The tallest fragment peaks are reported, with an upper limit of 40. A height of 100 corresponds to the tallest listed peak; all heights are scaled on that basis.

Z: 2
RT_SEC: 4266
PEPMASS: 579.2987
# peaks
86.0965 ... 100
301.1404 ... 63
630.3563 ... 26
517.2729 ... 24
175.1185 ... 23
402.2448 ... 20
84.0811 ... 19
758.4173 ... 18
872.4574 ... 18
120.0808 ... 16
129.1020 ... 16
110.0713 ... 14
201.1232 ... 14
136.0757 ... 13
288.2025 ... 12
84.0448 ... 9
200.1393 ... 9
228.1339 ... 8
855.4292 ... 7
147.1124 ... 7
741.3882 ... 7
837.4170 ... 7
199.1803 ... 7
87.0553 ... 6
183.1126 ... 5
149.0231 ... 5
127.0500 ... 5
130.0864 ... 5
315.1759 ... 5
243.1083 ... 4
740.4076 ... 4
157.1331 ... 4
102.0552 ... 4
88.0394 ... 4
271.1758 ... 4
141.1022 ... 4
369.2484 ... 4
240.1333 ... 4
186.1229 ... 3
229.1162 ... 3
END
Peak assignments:
* 175.12 = y1+ +R
* 288.20 = y2+ +L
* 402.24 = y3+ +N
* 517.27 = y4+ +D
* 630.36 = y5+ +L
* 758.42 = y6+ +Q
* 872.46 = y7+ +N
* 271.18 = y2-NH3+
* 740.41 = y6-H2O+
* 741.39 = y6-NH3+
* 855.43 = y7-NH3+
* 200.14 = int. LN-CO
* 201.12 = int. DL-CO
* 228.13 = int. LN
* 229.12 = int. DL
* 243.11 = int. NQ
* 84.04 = imm(Q-NH3)
* 86.10 = imm(L/I)
* 87.06 = imm(N)
* 88.04 = imm(D)
Call: GDLNQLDNLR
Estimated confidence: secure
Elemental formula: C47H80N16O18; Monoisotopic mass: 1156.5836 Da; Precursor error: -0.7 ppm; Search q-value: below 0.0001; Neutral mass: 1156.583 Da

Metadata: Source species: Schistosoma mansoni. Sample conditions: material: male head; time: adult, 45 days after mouse infection; sex: male. The digesting enzyme was trypsin.